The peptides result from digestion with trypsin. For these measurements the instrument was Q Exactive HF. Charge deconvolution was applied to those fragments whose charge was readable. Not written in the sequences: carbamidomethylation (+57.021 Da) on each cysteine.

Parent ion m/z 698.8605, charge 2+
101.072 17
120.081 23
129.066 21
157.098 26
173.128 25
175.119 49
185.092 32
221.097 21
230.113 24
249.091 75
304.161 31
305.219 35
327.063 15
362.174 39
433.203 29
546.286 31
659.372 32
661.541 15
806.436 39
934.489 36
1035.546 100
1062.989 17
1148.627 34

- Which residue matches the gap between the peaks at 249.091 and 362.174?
  With a residue mass of 113.084, leucine or isoleucine (L/I) matches the gap of 113.083.

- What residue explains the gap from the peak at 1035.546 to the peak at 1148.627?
  The observed gap, 113.081, agrees with the residue mass of leucine or isoleucine (L/I), 113.084.

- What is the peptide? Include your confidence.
    M[Oxidation]TLTQFLIEER	99%

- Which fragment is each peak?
  101.072: Q immonium; 120.081: F immonium; 175.119: y1; 185.092: b2-CH4SO; 221.097: a2; 230.113: internal-TQ; 249.091: b2; 304.161: y2; 362.174: b3; 433.203: y3; 546.286: y4; 659.372: y5; 806.436: y6; 934.489: y7; 1035.546: y8; 1148.627: y9

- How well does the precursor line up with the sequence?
  Expected m/z 698.8607; deviation -0.3 ppm.

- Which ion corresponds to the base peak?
  What appears at m/z 1035.546 is y8, namely the last 8 residues (TQFLIEER), charge 1+.

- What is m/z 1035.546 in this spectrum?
  The ion observed at m/z 1035.546 is y8. It represents the last 8 residues (TQFLIEER), charge 1+.